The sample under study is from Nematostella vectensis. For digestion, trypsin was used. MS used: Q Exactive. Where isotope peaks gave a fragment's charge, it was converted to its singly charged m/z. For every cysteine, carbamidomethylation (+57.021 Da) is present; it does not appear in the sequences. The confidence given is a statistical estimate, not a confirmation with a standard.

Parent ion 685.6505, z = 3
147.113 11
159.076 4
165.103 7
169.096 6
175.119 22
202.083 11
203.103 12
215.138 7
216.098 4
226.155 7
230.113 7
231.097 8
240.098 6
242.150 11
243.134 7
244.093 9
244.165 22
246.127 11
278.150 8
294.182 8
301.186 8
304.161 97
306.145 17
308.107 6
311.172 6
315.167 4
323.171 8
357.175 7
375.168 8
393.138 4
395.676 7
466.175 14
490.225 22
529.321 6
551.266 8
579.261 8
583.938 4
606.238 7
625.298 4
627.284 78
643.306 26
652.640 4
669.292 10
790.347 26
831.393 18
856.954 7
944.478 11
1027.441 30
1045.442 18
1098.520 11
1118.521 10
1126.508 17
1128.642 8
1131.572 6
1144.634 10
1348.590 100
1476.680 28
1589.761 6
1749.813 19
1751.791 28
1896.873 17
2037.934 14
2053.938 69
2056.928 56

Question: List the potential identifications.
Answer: {"TGFCLKPAENFYHADER": "high"}

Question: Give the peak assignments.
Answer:
- y11, 1348.590
- y2, 304.161
- y5, 627.284
- y12, 1476.680
- b15, 1751.791
- y6, 790.347
- y1, 175.119
- y4, 490.225
- y14, 1749.813
- y15, 1896.873
- b3, 306.145
- b4, 466.175
- b10, 1118.521
- EN internal, 244.093
- a5, 551.266
- b5, 579.261
- a3, 278.150
- y6^2+, 395.676
- KP internal, 226.155
- FC internal, 308.107
- PA internal, 169.096
- y13, 1589.761
- b2, 159.076
- y14^3+, 583.938
- EN-CO internal, 216.098